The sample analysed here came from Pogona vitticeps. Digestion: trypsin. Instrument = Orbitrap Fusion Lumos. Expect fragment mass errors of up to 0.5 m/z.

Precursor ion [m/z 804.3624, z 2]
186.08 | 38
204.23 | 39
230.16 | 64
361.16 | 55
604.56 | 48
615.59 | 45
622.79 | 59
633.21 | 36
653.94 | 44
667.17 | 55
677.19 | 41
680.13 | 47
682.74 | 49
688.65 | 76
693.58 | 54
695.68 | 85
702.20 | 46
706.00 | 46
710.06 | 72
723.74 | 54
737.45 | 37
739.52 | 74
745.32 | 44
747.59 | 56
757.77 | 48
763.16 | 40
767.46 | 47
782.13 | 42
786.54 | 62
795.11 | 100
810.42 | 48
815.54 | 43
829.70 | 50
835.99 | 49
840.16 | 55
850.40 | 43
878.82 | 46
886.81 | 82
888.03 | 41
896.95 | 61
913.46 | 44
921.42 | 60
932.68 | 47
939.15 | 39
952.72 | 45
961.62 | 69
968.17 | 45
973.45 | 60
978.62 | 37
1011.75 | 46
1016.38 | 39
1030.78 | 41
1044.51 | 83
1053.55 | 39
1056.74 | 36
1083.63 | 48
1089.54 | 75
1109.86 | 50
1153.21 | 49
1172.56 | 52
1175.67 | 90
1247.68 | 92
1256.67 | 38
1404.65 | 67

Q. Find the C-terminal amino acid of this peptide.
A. G (glycine).

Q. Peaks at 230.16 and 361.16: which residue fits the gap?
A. Here the gap is 131.00, a match for methionine (M) with its residue mass of 131.04.

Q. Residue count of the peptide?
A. Residues: 14.

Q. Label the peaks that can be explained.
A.
ion	m/z
y2	204.23
y8	961.62
y9	1089.54
y11	1247.68
y13 2+	747.59
b2	230.16
b3	361.16
b7	810.42
b9	1053.55
b12	1404.65

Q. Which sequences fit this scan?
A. NDMASKYKDFGFQG
Confidence in the match: very strong, 99%

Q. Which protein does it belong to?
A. Myoglobin (MB, A0A6J0T7B6), residues 141 to 154.

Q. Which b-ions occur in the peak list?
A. b2, b3, b7, b9 and b12.

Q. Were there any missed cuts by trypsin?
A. 2: after K6 and K8.

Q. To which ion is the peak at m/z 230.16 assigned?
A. The identity of the m/z 230.16 peak is b2: the first 2 residues (ND), charge 1+.